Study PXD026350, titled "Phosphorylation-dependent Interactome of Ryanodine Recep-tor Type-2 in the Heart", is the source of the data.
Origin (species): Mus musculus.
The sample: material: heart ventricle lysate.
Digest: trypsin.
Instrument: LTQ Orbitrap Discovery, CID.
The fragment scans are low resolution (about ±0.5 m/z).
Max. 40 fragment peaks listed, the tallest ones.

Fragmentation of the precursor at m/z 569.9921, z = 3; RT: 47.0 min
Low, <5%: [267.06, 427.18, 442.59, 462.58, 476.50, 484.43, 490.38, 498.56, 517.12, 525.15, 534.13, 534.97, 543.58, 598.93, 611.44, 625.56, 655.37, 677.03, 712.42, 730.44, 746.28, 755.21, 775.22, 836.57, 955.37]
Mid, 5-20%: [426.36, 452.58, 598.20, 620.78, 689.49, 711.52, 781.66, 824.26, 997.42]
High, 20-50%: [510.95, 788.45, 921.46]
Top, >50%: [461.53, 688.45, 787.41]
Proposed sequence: [+57.0215]-RLVFDVPLLNEHAK
Confidence: 65%
Lower-ranked matches: something unlisted (prob. 35%)
Neutral mass: 1706.954 Da
Annotated peaks: 426.36 is b3, 461.53 is y8++ or y12+++, 510.95 is y9++, 598.20 is y5, 688.45 is b5, 689.49 is b5 iso1, 711.52 is y6, 712.42 is y6 iso1, 781.66 is b13++, 787.41 is b6, 788.45 is b6 iso1, 921.46 is y8, 997.42 is b8